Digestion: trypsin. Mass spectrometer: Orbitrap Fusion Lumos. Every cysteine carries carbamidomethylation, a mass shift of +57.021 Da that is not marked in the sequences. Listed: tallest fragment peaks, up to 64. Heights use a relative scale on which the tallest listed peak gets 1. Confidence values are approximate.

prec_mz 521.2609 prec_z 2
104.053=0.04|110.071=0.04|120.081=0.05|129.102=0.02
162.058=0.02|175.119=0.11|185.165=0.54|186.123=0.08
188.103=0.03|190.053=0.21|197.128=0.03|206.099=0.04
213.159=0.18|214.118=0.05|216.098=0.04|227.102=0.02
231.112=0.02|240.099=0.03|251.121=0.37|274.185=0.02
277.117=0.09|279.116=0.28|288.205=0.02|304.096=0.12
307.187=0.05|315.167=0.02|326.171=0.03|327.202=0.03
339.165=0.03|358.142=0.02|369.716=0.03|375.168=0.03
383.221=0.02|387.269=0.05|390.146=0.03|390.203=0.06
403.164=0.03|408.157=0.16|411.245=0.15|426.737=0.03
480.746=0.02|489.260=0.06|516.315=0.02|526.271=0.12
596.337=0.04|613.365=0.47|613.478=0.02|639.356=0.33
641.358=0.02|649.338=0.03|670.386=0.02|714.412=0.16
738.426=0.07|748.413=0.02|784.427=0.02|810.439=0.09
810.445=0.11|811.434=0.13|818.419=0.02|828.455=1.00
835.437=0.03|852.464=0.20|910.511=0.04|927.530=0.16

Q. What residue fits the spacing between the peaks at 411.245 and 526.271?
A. Peak-to-peak difference 115.026; matches aspartate (D), residue mass 115.027.

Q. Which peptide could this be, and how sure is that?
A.
- [Acetyl]-M[Oxidation]NVIDHVR, high, 99%

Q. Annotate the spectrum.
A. 175.12 is y1 +R; 274.19 is y2 +V; 411.25 is y3 +H; 526.27 is y4 +D; 639.36 is y5 +I; 738.43 is y6 +V; 369.72 is y6++; 852.46 is y7 +N; 426.74 is y7++; 190.05 is b1 +[Acetyl]-M[Oxidation]; 304.10 is b2 +N; 403.16 is b3 +V; 835.44 is y7-NH3; 240.10 is b2-CH4SO; 339.17 is b3-CH4SO; 162.06 is a1; 375.17 is a3; 489.26 is precursor-CH4SO++; 327.20 is int NVI; 104.05 is immonium M; 110.07 is immonium H

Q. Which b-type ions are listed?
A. b1, b2 and b3.